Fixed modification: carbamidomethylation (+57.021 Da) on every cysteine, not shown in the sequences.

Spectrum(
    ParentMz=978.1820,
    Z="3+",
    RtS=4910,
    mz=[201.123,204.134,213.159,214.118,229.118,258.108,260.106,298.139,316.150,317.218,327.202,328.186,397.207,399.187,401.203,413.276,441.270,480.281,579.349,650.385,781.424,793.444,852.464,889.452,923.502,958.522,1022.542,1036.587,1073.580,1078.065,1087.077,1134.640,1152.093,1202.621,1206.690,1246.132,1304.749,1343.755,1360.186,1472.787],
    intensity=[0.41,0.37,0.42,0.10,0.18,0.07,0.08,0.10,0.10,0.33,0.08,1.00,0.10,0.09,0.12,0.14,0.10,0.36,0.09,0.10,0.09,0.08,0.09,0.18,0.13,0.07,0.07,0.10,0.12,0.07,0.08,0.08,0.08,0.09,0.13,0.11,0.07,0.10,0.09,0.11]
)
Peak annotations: 201.123 is b2, 317.218 is y3, 401.203 is b4, 889.452 is y9, 1073.580 is y11
Candidates:
1) SLAEIAMSYGYVYVAQIALGANMAQAVK (confidence 60%)

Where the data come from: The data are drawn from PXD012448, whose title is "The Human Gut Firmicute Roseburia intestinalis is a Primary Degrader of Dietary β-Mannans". The sample was taken from Roseburia intestinalis L1-82. Mid-exponential cultures; bead-beating lysis, TCA precipitation, SDS-PAGE cut into five slices, in-gel tryptic digestion, C18 ZipTip desalting; nanoLC-MS/MS on Q Exactive; MaxQuant label-free quantification. Sample conditions: strain: L1-82; genome: PRJNA30005; medium: YCFA with 0.5% glucose; time: mid-exponential phase. Protease for the digest: trypsin. Fragment spectra were generated by HCD and measured on Q Exactive.